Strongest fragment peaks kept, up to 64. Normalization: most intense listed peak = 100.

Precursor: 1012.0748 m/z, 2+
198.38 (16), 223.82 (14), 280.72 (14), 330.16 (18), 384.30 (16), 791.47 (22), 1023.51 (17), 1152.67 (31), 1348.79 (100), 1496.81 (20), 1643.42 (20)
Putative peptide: LESVVM[+15.9949]PVIFTALALFTR - 60%
Observed mass: 2022.135 Da
Fragment annotation: b3 330.16, y7 791.47, y10 1152.67, y12 1348.79

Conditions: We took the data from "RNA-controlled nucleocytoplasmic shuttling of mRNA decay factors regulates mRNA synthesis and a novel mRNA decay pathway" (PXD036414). Organism of origin: Saccharomyces cerevisiae. Conditions of this sample: treatment: anti-FLAG pull-down (bait Xrn1-FLAG); extract: SDS-PAGE in-gel tryptic digest. The proteins had been digested by trypsin. Fragmentation was carried out by HCD, with Q Exactive as the instrument.